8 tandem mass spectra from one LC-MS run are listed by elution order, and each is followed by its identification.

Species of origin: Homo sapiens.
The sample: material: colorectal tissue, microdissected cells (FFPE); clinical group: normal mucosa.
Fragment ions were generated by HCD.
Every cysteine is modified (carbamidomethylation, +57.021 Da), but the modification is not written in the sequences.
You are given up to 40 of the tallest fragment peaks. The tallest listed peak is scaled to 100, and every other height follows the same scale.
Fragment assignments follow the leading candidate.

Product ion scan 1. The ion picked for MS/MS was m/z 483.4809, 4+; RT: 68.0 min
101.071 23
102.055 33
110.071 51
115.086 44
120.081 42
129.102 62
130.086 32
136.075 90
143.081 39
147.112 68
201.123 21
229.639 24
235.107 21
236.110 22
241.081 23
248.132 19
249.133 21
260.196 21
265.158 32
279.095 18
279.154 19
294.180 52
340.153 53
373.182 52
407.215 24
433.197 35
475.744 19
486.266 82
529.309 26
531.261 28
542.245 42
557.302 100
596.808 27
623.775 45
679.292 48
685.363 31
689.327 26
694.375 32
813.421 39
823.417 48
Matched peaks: 147.11 = y1 | 294.18 = y2 | 689.33 = y5 | 542.25 = y9++ | 623.78 = y10++ | 373.18 = b3 | 486.27 = b4 | 557.30 = b5 | 279.15 = b5++ | 685.36 = b6 | 129.10 = y1-H2O | 130.09 = y1-NH3 | 679.29 = y11-NH3++ | 529.31 = a5 | 115.09 = int. AA-CO | 143.08 = int. AA | 279.10 = int. YD | 101.07 = Imm-Q | 102.06 = Imm-E | 110.07 = Imm-H | 120.08 = Imm-F | 136.08 = Imm-Y
Matches:
  TRDLAQYDAAHHEEFK (confident)
Precursor mass error: -1.3 ppm; Species: Homo sapiens

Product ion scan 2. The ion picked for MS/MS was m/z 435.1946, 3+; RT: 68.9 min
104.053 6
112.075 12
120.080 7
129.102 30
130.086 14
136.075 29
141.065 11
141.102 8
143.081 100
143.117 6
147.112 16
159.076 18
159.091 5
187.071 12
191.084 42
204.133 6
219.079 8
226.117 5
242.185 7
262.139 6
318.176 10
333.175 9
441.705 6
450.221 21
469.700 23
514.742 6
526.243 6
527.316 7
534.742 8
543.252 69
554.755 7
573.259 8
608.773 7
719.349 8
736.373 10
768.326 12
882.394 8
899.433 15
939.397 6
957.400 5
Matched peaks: 147.11 = y1 | 204.13 = y2 | 318.18 = y3 | 736.37 = y6 | 899.43 = y7 | 450.22 = y7++ | 514.74 = y8++ | 543.25 = y9++ | 608.77 = y10++ | 219.08 = b2 | 129.10 = y1-H2O | 130.09 = y1-NH3 | 719.35 = y6-NH3 | 441.71 = y7-NH3++ | 534.74 = y9-NH3++ | 191.08 = a2 | 159.08 = int. GE-CO | 187.07 = int. GE | 104.05 = Imm-M | 120.08 = Imm-F | 136.08 = Imm-Y
Matches:
  SMGEYFRDNGK (confident)
Precursor mass error: -3.3 ppm; Species: Homo sapiens

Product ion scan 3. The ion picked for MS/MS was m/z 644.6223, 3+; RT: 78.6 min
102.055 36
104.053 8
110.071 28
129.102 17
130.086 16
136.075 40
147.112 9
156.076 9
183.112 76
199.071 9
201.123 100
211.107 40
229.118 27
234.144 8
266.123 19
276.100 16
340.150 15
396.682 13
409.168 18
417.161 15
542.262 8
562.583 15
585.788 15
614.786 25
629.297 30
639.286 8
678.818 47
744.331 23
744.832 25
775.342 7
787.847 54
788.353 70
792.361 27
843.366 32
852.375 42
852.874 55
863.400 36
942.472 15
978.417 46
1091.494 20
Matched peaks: 156.08 = y1 | 542.26 = y4 | 629.30 = y5 | 792.36 = y6 | 396.68 = y6++ | 863.40 = y7 | 978.42 = y8 | 1091.49 = y9 | 614.79 = y10++ | 678.82 = y12++ | 744.33 = y13++ | 787.85 = y14++ | 852.38 = y15++ | 229.12 = b2 | 775.34 = y6-NH3 | 843.37 = y15-H2O++ | 211.11 = b2-H2O | 340.15 = b3-H2O | 102.06 = a1 | 201.12 = a2 | 266.12 = int. GAH | 276.10 = int. SMG | 104.05 = Imm-M | 110.07 = Imm-H | 136.08 = Imm-Y | 744.83 = y13++ isotope | 788.35 = y14++ isotope | 852.87 = y15++ isotope
Matches:
  EVESMGAHLN[Deamidated]AYSTREH (confident)
Precursor mass error: -1.5 ppm; Species: Homo sapiens

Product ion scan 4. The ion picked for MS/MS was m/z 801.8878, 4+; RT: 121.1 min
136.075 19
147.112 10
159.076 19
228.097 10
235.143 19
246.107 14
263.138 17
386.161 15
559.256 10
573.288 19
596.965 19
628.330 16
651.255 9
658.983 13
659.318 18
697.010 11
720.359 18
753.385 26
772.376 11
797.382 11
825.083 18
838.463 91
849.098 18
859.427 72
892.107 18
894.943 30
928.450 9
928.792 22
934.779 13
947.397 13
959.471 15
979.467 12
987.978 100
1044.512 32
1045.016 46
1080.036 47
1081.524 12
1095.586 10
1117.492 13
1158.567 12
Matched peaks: 147.11 = y1 | 753.39 = y13++ | 859.43 = y15++ | 573.29 = y15+++ | 894.94 = y16++ | 596.97 = y16+++ | 959.47 = y17++ | 987.98 = y18++ | 658.98 = y18+++ | 1044.51 = y19++ | 1080.04 = y20++ | 720.36 = y20+++ | 825.08 = y24+++ | 979.47 = y18-NH3++ | 797.38 = p-H2O++++ | 159.08 = int. SA | 228.10 = int. SSA-H2O | 246.11 = int. SSA | 136.08 = Imm-Y | 659.32 = y18+++ isotope | 1045.02 = y19++ isotope
Matches:
  [Carbamyl]-GSSAQEEASGVALGEAPDHSYESLRVTSAQK (probable)
Precursor mass error: +7.9 ppm; Species: Homo sapiens

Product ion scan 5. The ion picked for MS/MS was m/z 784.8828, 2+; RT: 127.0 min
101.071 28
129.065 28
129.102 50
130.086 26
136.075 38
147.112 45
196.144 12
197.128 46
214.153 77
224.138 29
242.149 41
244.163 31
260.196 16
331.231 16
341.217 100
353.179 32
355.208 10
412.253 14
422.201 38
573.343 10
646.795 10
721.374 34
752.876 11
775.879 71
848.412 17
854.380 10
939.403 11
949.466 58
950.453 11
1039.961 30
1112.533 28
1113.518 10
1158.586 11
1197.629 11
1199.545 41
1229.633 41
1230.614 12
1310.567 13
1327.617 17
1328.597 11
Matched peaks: 147.11 = y1 | 260.20 = y2 | 331.23 = y3 | 848.41 = y7 | 949.47 = y8 | 1112.53 = y9 | 1199.55 = y10 | 1327.62 = y11 | 242.15 = b2 | 129.10 = y1-H2O | 130.09 = y1-NH3 | 224.14 = b2-H2O | 353.18 = b3-NH3 | 101.07 = a1 | 214.15 = a2 | 775.88 = p-H2O++ | 136.08 = Imm-Y
Matches:
  QIQSYTCEIDALK (confident)
Precursor mass error: -2.7 ppm; Species: Homo sapiens
Probable co-eluting peptide: KPFSIEEVEVAPPK/2 at m/z 785.43, with 244.16 = y2 | 341.22 = y3 | 412.25 = y4 | 1197.63 = y11 | 1229.63 = b11

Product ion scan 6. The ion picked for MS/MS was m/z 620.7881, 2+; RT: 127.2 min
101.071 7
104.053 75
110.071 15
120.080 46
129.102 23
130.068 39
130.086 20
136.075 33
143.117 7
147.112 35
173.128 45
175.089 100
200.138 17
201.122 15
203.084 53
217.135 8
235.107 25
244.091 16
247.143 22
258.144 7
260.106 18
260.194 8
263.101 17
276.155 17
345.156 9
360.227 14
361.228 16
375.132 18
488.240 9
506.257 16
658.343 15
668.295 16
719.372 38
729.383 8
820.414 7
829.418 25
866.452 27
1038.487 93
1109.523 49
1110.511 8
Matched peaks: 147.11 = y1 | 276.16 = y2 | 719.37 = y6 | 1038.49 = y9 | 1109.52 = y10 | 203.08 = b2 | 260.11 = b3 | 375.13 = b4 | 129.10 = y1-H2O | 130.09 = y1-NH3 | 258.14 = y2-H2O | 175.09 = a2 | 235.11 = int. DF-CO | 244.09 = int. AGD | 247.14 = int. FV | 263.10 = int. DF | 345.16 = int. VNM | 104.05 = Imm-M | 120.08 = Imm-F
Matches:
  MAGDFVNMVEK (confident)
Precursor mass error: -0.9 ppm; Species: Homo sapiens

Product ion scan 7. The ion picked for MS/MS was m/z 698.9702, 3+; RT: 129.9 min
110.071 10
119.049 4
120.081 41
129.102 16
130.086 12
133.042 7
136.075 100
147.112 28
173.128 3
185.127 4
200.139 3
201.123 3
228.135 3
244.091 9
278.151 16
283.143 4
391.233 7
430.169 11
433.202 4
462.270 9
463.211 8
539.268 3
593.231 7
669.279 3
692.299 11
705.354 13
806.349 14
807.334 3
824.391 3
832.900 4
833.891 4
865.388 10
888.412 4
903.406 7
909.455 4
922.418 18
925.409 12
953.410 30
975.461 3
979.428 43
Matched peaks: 147.11 = y1 | 278.15 = y2 | 391.23 = y3 | 462.27 = y4 | 705.35 = y6 | 865.39 = y7 | 433.20 = y7++ | 922.42 = y8 | 979.43 = y9 | 430.17 = b3 | 593.23 = b4 | 692.30 = b5 | 806.35 = b7 | 953.41 = b8 | 129.10 = y1-H2O | 130.09 = y1-NH3 | 925.41 = a8 | 185.13 = int. AL | 244.09 = int. NE | 110.07 = Imm-H | 120.08 = Imm-F | 133.04 = Imm-C(cam) | 136.08 = Imm-Y
Matches:
  EYHYVGGFYGGCNEALMK (confident)
Precursor mass error: -4.2 ppm; Species: Homo sapiens

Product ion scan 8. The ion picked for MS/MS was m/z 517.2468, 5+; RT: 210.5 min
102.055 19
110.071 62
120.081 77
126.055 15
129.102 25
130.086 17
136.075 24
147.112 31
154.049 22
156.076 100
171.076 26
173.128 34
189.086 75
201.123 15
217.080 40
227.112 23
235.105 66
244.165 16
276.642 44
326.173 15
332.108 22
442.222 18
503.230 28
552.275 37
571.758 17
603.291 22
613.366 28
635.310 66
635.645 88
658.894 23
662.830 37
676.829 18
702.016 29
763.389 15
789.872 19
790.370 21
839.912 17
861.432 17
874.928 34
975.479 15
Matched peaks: 156.08 = y1 | 227.11 = y2 | 552.28 = y5 | 276.64 = y5++ | 635.31 = y16+++ | 702.02 = y18+++ | 217.08 = b2 | 332.11 = b3 | 189.09 = a2 | 173.13 = int. SL-CO | 201.12 = int. SL | 235.11 = int. FS | 102.06 = Imm-E | 110.07 = Imm-H | 120.08 = Imm-F | 136.08 = Imm-Y | 635.65 = y16+++ isotope
Matches:
  SEDFSLPAYMDRRDHPLPEVAH (probable)
Precursor mass error: -1.7 ppm; Species: Homo sapiens